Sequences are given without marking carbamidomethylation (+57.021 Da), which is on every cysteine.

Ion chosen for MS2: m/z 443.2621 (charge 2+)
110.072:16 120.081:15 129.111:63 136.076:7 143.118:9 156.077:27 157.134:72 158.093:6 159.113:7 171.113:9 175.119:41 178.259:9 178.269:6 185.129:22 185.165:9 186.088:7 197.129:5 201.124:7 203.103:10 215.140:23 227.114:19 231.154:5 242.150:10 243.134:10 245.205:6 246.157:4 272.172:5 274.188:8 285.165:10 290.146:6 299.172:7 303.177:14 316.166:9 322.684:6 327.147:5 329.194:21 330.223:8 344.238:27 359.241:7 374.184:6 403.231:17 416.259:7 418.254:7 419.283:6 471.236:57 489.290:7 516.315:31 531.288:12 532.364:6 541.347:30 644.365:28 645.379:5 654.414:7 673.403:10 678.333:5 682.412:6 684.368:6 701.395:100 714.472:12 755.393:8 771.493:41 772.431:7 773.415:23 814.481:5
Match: LAGLDLAGR
Confidence: 0.98
PTMs: none
Calculated mass: 884.5080 Da
Error: +1.9 ppm
Matched intensity: 35%
Cleavages seen: 7 of 8
Source protein: Adenosine 5'-phosphosulfate reductase (cysH, Q2KB47)
Precursor neutral mass: 884.510 Da
Order not shown by the fragments: A7-G8
Peak identities: 157.134 a2, 158.093 y1-NH3, 175.119 y1, 185.129 b2, 242.150 b3, 285.165 y3-H2O, 303.177 y3, 322.684 y6^2, 416.259 y4, 531.288 y5, 644.365 y6, 684.368 y7-NH3, 701.395 y7, 755.393 y8-NH3, 772.431 y8

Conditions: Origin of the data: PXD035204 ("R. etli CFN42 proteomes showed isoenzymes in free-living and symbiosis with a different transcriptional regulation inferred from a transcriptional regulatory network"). The biological material was derived from Rhizobium etli CFN 42. Experimental condition: strain: CFN42; material: free-living cells; setting: free-living culture; time: 6 h growth; medium: minimal medium with ammonium chloride and succinate. Protease for the digest: trypsin. Instrument: LTQ; fragmentation: HCD.